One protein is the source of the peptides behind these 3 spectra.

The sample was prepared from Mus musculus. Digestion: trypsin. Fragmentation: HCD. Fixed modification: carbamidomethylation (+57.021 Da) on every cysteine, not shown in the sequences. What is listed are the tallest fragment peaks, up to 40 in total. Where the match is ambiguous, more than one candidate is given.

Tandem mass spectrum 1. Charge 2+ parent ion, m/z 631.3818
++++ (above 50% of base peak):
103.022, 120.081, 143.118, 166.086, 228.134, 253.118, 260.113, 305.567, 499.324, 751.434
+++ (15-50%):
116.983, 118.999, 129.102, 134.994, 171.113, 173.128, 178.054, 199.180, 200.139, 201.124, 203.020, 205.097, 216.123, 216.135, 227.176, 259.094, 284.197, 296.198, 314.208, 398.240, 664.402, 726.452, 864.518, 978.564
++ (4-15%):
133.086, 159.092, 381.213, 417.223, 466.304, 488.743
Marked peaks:
253.118 y2
120.081 imm. F
143.118 a2
751.434 y7
166.086 y1
171.113 b2
978.564 y9
284.197 b3
864.518 y8
398.240 b4
664.402 y6
726.452 b7
381.213 b4-NH3
Call: GLINLSKLGLSF
Conf.: 0.99
Could also be: n/a

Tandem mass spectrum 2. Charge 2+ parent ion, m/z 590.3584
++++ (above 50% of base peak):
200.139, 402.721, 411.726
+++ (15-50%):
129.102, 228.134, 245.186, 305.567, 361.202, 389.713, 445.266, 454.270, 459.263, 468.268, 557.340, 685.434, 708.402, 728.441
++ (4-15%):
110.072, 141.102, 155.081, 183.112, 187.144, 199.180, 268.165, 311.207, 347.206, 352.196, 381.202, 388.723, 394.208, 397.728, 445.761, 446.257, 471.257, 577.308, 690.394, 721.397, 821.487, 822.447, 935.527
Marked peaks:
200.139 a2
402.721 b7-H2O^2+
411.726 b7^2+
361.202 b6^2+
245.186 y2
459.263 b8-H2O^2+
228.134 b2
468.268 b8^2+
822.447 b7
471.257 b4
110.072 imm. H
935.527 b8
352.196 b6-H2O^2+
721.397 b6
Call: NLKDLHTLIL
Conf.: 0.95
Could also be: n/a

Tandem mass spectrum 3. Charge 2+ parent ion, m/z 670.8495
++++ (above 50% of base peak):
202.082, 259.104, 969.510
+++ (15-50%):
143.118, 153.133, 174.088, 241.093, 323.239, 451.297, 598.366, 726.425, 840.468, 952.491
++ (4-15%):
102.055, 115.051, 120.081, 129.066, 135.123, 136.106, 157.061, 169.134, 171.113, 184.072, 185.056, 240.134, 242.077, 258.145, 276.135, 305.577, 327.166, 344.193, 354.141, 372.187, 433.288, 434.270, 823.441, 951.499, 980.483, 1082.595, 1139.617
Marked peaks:
202.082 b2
259.104 b3
969.510 y9
840.468 y8
726.425 y7
174.088 a2
323.239 y3
598.366 y5
451.297 y4
143.118 internal GI-CO
153.133 y1
952.491 y9-NH3
241.093 b3-H2O
184.072 b2-H2O
951.499 y9-H2O
344.193 a4
1139.617 y11
242.077 b3-NH3
1082.595 y10
185.056 b2-NH3
434.270 y4-NH3
372.187 b4
136.106 y1-NH3
171.113 internal GI
129.066 internal GA
120.081 imm. F
433.288 y4-H2O
823.441 y8-NH3
276.135 internal FQ
135.123 y1-H2O
102.055 imm. E
258.145 internal SGI
240.134 internal SGI-H2O
Call: NSGIENGAFQGLK[Label:13C(6)]
Conf.: 0.99
Could also be: n/a

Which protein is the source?
Decorin (Dcn, P28654).

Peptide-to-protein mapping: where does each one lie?
NLKDLHTLIL (98-107), NSGIENGAFQGLK (183-195), GLINLSKLGLSF (238-249).

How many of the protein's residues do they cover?
Out of 354 residues, 35; that is 10%.